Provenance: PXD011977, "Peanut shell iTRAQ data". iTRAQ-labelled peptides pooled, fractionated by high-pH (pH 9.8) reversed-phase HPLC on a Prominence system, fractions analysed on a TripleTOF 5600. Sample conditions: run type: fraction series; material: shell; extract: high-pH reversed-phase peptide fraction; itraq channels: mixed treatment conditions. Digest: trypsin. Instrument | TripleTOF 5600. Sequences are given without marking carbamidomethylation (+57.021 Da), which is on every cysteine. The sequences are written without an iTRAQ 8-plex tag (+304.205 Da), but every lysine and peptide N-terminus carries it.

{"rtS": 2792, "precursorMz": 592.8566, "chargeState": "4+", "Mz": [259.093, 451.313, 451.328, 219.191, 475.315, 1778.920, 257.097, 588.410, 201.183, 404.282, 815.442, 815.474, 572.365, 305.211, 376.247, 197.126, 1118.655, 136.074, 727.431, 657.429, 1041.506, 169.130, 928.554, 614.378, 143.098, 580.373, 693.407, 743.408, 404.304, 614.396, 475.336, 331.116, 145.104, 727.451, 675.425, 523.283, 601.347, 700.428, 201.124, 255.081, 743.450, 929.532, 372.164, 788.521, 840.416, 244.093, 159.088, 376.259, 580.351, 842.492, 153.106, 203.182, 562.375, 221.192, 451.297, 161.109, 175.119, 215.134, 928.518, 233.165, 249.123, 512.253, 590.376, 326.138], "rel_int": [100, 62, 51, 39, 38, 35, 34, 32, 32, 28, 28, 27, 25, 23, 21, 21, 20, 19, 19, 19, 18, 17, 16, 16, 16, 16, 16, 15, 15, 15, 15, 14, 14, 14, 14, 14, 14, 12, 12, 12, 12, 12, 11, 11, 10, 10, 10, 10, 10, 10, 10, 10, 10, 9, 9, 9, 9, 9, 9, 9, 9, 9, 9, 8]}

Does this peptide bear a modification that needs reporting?
No reportable modification.

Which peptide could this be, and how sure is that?
1. VAISLSNELPVVVEYK [almost certain]

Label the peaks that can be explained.
136.074,imm(Y)
305.211,intact tag
404.282,b1
451.313,y1
475.315,b2
588.410,b3
614.378,y2
657.429,b4-H2O
675.425,b4
788.521,b5
842.492,y4
1118.655,b8

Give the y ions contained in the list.
y1, y2 and y4.

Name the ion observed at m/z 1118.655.
m/z 1118.655, ion b8, the first 8 residues (VAISLSNE), charge 1+.

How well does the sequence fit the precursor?
The computed m/z is 592.8541; the error is therefore +4.1 ppm.